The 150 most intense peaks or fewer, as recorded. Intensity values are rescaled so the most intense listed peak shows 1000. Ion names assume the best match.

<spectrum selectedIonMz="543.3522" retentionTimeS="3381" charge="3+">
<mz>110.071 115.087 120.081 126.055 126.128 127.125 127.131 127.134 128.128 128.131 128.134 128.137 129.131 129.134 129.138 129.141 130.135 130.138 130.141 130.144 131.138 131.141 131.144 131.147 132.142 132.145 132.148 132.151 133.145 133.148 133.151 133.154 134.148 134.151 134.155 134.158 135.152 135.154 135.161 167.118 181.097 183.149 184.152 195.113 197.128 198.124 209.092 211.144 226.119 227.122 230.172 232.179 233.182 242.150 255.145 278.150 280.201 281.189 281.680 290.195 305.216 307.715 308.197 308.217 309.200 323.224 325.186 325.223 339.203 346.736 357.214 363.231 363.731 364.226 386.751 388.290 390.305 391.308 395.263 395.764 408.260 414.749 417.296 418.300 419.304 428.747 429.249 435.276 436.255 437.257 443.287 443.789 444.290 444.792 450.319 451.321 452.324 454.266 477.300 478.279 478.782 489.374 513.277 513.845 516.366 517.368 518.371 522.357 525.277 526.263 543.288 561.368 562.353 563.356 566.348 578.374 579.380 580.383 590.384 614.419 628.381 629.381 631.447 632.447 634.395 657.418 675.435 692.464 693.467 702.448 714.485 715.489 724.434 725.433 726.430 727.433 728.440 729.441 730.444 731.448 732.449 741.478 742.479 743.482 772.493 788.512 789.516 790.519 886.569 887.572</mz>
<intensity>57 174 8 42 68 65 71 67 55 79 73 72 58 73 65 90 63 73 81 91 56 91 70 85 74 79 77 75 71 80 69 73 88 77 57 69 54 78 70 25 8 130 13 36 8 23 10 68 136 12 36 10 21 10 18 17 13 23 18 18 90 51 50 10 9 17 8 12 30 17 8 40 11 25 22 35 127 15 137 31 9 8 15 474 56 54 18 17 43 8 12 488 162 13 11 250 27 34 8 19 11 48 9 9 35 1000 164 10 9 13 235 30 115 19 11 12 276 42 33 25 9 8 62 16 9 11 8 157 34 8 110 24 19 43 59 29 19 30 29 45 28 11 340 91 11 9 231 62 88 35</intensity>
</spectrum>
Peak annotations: 451.321 [y1 +K(tmtpro)], 579.380 [y2 +Q], 290.195 [y2^2], 692.464 [y3 +L], 346.736 [y3^2], 789.516 [y4 +P], 395.263 [y4^2], 886.569 [y5 +P], 443.789 [y5^2], 418.300 [b1 +(tmtpro)-I], 517.368 [b2 +V], 614.419 [b3 +P], 742.479 [b4 +Q], 561.368 [y2-H2O], 562.353 [y2-NH3], 281.680 [y2-NH3^2], 675.435 [y3-NH3], 772.493 [y4-NH3], 386.751 [y4-NH3^2], 435.276 [y5-NH3^2], 390.305 [a1], 489.374 [a2], 714.485 [a4], 167.118 [int(PP-CO)], 183.149 [int(PL-CO)], 195.113 [int(PP)], 197.128 [int(VP)], 198.124 [int(PQ-CO)], 211.144 [int(PL)], 226.119 [int(PQ)], 242.150 [int(LQ)], 308.197 [int(PPL)], 325.186 [int(VPQ)], 339.203 [int(PLQ)], 436.255 [int(QPPL)], 305.216 [tag ion], 126.128 [reporter], 127.125 [reporter], 127.131 [reporter], 127.134 [reporter], 128.128 [reporter], 128.131 [reporter], 128.134 [reporter], 128.137 [reporter], 129.131 [reporter], 129.134 [reporter], 129.138 [reporter], 129.141 [reporter], 130.135 [reporter], 130.138 [reporter], 130.141 [reporter], 130.144 [reporter], 131.138 [reporter], 131.141 [reporter], 131.144 [reporter], 131.147 [reporter], 132.142 [reporter], 132.145 [reporter], 132.148 [reporter], 132.151 [reporter], 133.145 [reporter], 133.148 [reporter], 133.151 [reporter], 133.154 [reporter], 134.148 [reporter], 134.151 [reporter], 134.155 [reporter], 134.158 [reporter], 135.152 [reporter], 135.154 [reporter], 135.161 [reporter], 184.152 [int(PL-CO)+i], 227.122 [int(PQ)+i], 309.200 [int(PPL)+i], 391.308 [a1+i], 395.764 [y4^2+i], 419.304 [b1+i], 437.257 [int(QPPL)+i], 444.290 [y5^2+i], 444.792 [y5^2+2i], 452.324 [y1+i], 518.371 [b2+i], 563.356 [y2-NH3+i], 580.383 [y2+i], 693.467 [y3+i], 715.489 [a4+i], 743.482 [b4+i], 790.519 [y4+i], 887.572 [y5+i]
ID: (tmtpro)-IVPQPPLQK(tmtpro) (confident, 99%)
Molecular formula: C64[13C]14H132N14[15N]4O18; Share of listed intensity explained: 83%; Backbone bonds with an ion: 8 of 8; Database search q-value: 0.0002; Protein: Protein transport protein Sec24B (SEC24B, O95487); Taxon: Homo sapiens; Order not shown by the fragments: none

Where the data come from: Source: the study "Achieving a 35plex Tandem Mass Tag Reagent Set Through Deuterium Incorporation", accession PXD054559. The material is from Homo sapiens. Sample details: material: cells. The proteins had been digested by trypsin. These are HCD spectra.